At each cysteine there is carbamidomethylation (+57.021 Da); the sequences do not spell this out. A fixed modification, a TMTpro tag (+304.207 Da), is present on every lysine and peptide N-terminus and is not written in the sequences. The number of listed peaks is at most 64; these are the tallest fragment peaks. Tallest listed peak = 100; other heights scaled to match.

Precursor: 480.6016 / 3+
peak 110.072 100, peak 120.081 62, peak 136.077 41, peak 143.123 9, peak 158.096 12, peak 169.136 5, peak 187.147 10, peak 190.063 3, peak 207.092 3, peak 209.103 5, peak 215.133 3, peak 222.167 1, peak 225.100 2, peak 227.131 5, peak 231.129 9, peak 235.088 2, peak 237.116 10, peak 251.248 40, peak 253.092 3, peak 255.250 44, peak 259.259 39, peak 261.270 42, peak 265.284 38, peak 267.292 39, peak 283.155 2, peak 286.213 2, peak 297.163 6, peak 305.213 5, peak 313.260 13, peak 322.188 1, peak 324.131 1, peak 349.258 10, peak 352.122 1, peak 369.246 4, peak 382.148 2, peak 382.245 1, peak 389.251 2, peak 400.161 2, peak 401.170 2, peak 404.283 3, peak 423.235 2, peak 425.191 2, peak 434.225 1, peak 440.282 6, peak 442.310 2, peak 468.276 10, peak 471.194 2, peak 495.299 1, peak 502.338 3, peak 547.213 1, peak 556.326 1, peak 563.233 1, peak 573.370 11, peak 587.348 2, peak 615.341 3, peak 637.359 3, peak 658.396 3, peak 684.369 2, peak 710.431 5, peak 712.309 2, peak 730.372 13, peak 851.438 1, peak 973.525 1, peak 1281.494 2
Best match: YFDHALTLR (almost certain)
Modified residues: only the fixed ones
Molecular formula: C61[13C]7H103N15[15N]2O17
Precursor mass error: -4.4 ppm
Protein's organism: Cricetulus griseus
Observed mass: 1438.783 Da
Order taken from the database: T7-R9
Peak labels: 110.072 imm. H, 120.081 imm. F, 136.077 imm. Y, 730.372 b(3), 573.370 y(5), 468.276 b(1), 440.282 a(1), 305.213 whole tag, 710.431 y(6), 502.338 y(4), 615.341 b(2), 400.161 int(FDH), 587.348 a(2), 423.235 int(HALT), 389.251 y(3), 434.225 b(4)^2+, 324.131 int(DHA), 322.188 int(HAL)

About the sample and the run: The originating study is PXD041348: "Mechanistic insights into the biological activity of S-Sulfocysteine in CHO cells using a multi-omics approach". Taxon: Cricetulus griseus. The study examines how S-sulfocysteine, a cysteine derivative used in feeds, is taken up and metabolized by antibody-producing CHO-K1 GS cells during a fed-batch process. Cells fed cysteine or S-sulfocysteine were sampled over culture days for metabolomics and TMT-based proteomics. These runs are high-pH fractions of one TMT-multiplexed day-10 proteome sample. Sample details: run type: fraction series; strain: CHO-K1 GS; material: cells; extract: tryptic peptides, high pH reversed-phase fraction; fraction: fraction 3. The peptides result from digestion with trypsin. Instrument = timsTOF Pro.